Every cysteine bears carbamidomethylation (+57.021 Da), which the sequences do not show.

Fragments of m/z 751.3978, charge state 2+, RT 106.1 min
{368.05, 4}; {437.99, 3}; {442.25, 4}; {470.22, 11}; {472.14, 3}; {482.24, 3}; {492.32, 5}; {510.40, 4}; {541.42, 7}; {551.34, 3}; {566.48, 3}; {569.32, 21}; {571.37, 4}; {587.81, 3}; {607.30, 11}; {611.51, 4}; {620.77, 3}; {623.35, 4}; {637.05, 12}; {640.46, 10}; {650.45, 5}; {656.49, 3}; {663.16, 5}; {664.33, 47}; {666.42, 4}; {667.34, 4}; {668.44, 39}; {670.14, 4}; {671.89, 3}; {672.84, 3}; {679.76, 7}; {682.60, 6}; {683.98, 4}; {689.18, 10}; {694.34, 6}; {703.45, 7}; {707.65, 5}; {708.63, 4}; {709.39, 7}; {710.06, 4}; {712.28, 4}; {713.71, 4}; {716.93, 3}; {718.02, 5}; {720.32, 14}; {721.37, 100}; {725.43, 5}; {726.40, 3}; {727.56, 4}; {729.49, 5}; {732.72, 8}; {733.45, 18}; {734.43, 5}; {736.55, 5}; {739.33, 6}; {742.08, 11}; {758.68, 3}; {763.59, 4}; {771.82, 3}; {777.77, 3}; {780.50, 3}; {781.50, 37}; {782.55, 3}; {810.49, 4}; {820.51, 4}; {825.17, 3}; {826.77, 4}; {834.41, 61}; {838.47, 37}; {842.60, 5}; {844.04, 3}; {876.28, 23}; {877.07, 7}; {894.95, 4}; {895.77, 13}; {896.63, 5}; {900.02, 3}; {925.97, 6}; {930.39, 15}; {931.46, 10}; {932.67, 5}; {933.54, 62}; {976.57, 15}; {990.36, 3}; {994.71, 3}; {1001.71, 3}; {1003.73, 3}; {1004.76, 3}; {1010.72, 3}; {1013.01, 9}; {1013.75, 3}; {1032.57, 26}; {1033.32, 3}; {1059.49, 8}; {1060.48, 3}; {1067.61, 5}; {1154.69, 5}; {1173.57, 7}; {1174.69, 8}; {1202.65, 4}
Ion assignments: y4 = 492.32 | y5 +D = 607.30 | y6 +G = 664.33 | y7 +G = 721.37 | y8 +I = 834.41 | y9 +V = 933.54 | y10 +V = 1032.57 | y12 +GL = 1202.65 | b5 = 470.22 | b6 +V = 569.32 | b7 +V = 668.44 | b8 +I = 781.50 | b9 +G = 838.47 | b12 +GDG = 1067.61 | b13 +S = 1154.69 | b6-H2O = 551.34 | b7-H2O = 650.45 | b8-H2O = 763.59 | b9-H2O = 820.51 | a5 = 442.25 | a6 = 541.42 | a7 = 640.46 | b8+i = 782.55
Plausible peptides:
1) GIEGLVVIGGDGSYR(+10), probability 0.99
Calculated monoisotopic mass: 1500.7812 Da; Mass error: -0.1 ppm; Intensity explained: 54%; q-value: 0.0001; Source protein: ATP-dependent 6-phosphofructokinase (pfkA, A6QHN3); Position in protein: 93-107; Species: Staphylococcus aureus; Order not shown by the fragments: G1-E3, G4-L5, Y14-R15

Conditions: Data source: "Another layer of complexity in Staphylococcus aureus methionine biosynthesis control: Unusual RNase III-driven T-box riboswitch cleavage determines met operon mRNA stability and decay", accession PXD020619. The sample under study is from Staphylococcus aureus subsp. aureus str. Newman. The digestion used trypsin. The peptide ions were fragmented by CID. Fragment masses are of low resolution, good to about 0.5 m/z.